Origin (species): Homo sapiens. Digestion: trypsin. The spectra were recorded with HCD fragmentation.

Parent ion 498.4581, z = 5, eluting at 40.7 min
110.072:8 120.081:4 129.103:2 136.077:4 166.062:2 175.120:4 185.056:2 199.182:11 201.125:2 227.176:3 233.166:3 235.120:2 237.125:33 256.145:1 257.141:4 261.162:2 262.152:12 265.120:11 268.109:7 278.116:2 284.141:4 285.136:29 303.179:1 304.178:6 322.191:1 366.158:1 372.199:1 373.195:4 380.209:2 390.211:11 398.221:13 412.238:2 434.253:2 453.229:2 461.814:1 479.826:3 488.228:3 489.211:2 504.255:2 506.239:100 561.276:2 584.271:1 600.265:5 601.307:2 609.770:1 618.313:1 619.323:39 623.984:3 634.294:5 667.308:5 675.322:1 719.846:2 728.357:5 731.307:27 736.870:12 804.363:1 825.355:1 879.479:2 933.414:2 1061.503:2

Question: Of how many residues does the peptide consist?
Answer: Its length is 20 residues.

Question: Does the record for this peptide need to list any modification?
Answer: The answer is no.

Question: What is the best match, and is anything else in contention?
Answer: RFSDIIFHPWKKEENGNQSR
Estimated confidence: almost certain
Alternatives: none close

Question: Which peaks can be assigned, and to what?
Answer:
- imm(H), 110.072
- imm(F), 120.081
- y1, 175.120
- II-CO internal, 199.182
- II internal, 227.176
- IF-CO internal, 233.166
- HP internal, 235.120
- PW-CO internal, 256.145
- FH-CO internal, 257.141
- IF internal, 261.162
- y2, 262.152
- PW internal, 284.141
- FH internal, 285.136
- b2, 304.178
- y3-H2O, 372.199
- y3, 390.211
- IFH internal, 398.221
- PWK internal, 412.238
- b4-H2O, 488.228
- b4-NH3, 489.211
- y4, 504.255
- b4, 506.239
- y5, 561.276
- b5-H2O, 601.307
- b5, 619.323
- y15+++, 623.984
- y6, 675.322
- y12-NH3++, 728.357
- y12++, 736.870
- y7, 804.363
- b7, 879.479
- y8, 933.414
- y9, 1061.503

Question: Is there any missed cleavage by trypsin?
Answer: The missed-cleavage count is 3, with no cut after R1, K11 and K12.

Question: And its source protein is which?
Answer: Protein Aster-B (GRAMD1B, Q3KR37), residues 407 to 426.